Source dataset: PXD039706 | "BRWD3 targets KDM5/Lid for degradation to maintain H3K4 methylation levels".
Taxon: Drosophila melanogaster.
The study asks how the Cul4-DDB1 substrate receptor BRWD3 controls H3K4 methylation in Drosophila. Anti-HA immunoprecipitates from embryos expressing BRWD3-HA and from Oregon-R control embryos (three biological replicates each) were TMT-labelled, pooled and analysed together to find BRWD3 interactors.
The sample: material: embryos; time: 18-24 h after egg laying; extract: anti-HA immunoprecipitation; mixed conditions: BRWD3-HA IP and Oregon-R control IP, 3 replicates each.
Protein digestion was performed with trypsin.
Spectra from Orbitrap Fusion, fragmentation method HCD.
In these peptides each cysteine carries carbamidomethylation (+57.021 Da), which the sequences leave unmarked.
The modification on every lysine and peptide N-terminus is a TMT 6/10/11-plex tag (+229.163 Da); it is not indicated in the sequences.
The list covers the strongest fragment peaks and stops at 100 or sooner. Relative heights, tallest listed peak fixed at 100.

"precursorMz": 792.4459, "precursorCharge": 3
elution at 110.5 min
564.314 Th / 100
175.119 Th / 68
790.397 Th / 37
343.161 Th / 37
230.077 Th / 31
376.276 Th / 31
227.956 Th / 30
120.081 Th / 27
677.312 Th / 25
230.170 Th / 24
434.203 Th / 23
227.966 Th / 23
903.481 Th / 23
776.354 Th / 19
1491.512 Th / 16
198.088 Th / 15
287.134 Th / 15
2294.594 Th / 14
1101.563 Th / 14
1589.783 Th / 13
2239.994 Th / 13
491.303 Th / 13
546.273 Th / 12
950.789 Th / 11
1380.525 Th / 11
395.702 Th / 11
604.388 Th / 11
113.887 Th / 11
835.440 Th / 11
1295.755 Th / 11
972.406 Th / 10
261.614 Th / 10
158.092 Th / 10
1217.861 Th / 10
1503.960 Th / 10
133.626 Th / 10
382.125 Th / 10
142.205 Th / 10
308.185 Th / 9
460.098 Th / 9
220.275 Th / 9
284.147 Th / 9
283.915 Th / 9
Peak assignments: 376.28 is y1 +K; 491.30 is y2 +D; 604.39 is y3 +L; 546.27 is b3 +SDN; 677.31 is b4 +M; 790.40 is b5 +I; 903.48 is b6 +I; 230.17 is intact tag
Candidates, best first:
#1 SDNMIIQSIALLDQLDK [90%]
Mods: only the fixed ones | Chemical formula: C98[13C]8H181N23[15N]2O33S | Calculated monoisotopic mass: 2374.3183 Da | Matched intensity: 21% | Backbone bonds with an ion: 7 of 16 | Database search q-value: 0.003 | Protein's organism: Drosophila melanogaster | Residues whose order the peaks leave open: S1-N3, Q7-Q14